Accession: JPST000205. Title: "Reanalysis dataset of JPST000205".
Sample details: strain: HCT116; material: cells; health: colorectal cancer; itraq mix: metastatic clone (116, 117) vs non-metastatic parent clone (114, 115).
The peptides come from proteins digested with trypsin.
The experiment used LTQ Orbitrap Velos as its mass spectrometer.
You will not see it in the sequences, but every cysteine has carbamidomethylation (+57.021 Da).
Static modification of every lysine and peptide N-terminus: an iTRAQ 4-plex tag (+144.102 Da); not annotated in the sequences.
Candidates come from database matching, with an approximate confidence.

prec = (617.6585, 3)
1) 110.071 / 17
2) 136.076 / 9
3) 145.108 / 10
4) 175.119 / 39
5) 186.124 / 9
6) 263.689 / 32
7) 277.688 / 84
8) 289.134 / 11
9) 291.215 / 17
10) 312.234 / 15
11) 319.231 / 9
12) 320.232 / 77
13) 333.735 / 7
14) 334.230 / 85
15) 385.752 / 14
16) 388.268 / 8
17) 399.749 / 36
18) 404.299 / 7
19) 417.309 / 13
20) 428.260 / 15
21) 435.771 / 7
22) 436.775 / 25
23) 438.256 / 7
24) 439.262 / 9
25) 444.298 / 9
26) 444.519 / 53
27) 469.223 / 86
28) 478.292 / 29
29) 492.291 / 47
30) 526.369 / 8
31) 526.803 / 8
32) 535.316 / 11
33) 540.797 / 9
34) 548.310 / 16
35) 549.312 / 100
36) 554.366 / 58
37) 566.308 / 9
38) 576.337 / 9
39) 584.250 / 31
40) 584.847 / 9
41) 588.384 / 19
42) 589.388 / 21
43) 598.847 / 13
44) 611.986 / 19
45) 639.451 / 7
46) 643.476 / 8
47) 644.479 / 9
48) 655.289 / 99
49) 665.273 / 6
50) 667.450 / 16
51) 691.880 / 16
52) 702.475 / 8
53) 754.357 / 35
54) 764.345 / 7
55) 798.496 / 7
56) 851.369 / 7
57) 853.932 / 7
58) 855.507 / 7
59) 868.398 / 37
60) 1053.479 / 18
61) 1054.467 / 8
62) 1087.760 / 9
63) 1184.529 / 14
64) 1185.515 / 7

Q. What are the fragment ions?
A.
mz,ion
175.119,y(1)
469.223,y(3)
584.250,y(4)
655.289,y(5)
754.357,y(6)
868.398,y(7)
1053.479,y(9)
1184.529,y(10)
417.309,b(1)
554.366,b(2)
277.688,b(2)(2+)
667.450,b(3)
334.230,b(3)(2+)
798.496,b(4)
399.749,b(4)(2+)
855.507,b(5)
428.260,b(5)(2+)
492.291,b(6)(2+)
549.312,b(7)(2+)
598.847,b(8)(2+)
691.880,b(10)(2+)
289.134,y(2)-17
851.369,y(7)-17
540.797,b(7)-17(2+)
526.369,a(2)
639.451,a(3)
611.986,precursor-17(3+)
110.071,H immonium
136.076,Y immonium
145.108,tag ion
1054.467,y(9)+i
1185.515,y(10)+i

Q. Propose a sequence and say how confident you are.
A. KHIMGQNVADYMR - 99%